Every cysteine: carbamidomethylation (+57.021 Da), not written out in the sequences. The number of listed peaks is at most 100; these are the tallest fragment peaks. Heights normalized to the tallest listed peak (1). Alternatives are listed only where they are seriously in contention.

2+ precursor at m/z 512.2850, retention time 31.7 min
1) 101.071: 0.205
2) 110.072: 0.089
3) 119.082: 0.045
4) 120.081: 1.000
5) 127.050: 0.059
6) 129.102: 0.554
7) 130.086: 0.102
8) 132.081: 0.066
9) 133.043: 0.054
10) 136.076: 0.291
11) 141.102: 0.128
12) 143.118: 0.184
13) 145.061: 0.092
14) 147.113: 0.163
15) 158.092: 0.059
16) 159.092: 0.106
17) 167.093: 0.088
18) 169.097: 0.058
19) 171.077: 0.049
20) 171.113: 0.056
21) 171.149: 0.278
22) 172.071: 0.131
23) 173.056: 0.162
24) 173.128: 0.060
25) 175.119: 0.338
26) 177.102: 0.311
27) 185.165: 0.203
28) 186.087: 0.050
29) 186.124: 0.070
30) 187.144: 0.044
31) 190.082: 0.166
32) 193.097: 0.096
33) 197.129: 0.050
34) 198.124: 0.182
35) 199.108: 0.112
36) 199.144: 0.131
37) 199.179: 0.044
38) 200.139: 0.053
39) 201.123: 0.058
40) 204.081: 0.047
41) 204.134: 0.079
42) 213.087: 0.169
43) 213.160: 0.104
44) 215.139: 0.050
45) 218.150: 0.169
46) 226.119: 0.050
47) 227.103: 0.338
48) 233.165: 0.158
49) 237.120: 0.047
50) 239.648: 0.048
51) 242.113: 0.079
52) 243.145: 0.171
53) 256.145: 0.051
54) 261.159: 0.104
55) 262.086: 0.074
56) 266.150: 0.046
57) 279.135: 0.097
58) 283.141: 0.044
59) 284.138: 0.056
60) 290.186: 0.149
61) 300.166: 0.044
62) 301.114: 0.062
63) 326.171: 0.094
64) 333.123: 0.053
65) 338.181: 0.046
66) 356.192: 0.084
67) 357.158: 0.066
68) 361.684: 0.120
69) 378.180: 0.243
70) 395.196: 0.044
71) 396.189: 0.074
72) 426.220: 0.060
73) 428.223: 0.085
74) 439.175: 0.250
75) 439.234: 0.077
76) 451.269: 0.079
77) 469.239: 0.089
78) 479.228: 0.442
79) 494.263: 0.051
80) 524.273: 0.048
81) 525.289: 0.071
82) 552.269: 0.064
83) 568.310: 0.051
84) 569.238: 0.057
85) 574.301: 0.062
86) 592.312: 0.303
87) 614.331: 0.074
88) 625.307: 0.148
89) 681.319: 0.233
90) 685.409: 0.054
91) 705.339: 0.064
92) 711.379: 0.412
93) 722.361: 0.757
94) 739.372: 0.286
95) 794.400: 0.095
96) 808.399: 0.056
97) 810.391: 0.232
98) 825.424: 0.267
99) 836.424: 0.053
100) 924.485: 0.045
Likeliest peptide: VVNPYYLR
Certainty: very high, 99%
Mods: none
Formula: C49H74N12O12
Bonds covered: 6 of 7
Measured neutral mass: 1022.555 Da
Stretches of unproven order: Y6-L7
Peak labels:
711.38 y5
175.12 y1
136.08 imm. Y
171.15 a2
825.42 y6
199.14 b2
356.19 y5^2
451.27 y3
614.33 y4
158.09 y1-NH3
808.40 y6-NH3
924.49 y7

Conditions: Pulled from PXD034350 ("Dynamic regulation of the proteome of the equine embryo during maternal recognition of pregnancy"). The material is from Equus caballus. Experimental condition: material: embryo (conceptus). Digestion protease: trypsin. The peptide ions were fragmented by HCD; the mass spectrometer was Q Exactive HF.